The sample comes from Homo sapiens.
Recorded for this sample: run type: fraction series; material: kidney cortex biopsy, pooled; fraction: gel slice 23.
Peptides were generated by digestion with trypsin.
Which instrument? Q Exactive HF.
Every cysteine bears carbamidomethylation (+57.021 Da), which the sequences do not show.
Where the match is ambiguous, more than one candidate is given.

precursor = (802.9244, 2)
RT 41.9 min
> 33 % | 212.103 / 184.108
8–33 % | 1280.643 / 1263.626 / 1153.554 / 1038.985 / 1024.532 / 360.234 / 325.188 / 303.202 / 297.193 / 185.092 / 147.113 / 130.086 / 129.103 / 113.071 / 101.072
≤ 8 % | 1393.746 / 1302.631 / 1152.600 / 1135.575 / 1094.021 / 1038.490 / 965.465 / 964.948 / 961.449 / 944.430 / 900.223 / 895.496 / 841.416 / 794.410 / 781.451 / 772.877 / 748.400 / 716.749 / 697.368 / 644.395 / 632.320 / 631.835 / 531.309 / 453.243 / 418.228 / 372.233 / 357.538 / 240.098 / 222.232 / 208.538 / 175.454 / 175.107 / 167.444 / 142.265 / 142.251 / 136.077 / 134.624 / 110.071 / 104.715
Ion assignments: {"147.113": "y_1 +K", "303.202": "y_3 +GV", "418.228": "y_4 +D", "531.309": "y_5 +I", "644.395": "y_6 +I", "781.451": "y_7 +H", "895.496": "y_8 +N", "1024.532": "y_9 +E", "1152.600": "y_10 +Q", "1280.643": "y_11 +Q", "1393.746": "y_12 +L", "697.368": "y_12^2+", "212.103": "b_2 +[Delta:H(2)C(2)]-NA", "325.188": "b_3 +L", "453.243": "b_4 +Q", "961.449": "b_8", "1302.631": "b_11 +IID", "129.103": "y_1-18", "130.086": "y_1-17", "1135.575": "y_10-17", "1263.626": "y_11-17", "631.835": "y_11-18^2+", "632.320": "y_11-17^2+", "944.430": "b_8-17", "113.071": "a_1", "184.108": "a_2", "297.193": "a_3", "794.410": "precursor-17^2+", "101.072": "immonium Q", "110.071": "immonium H"}
Best match: [Delta:H(2)C(2)]-NALQQENHIIDGVK
How sure: 0.85
Lower-ranked matches: something else (prob. 0.15)
Monoisotopic mass: 1603.8318 Da | Precursor error: +1.5 ppm | Intensity explained: 76% | From protein: SRA stem-loop-interacting RNA-binding protein, mitochondrial (SLIRP, Q9GZT3) | Protein positions: 75-88 | Species: Homo sapiens | Order not shown by the fragments: N1-A2, G12-V13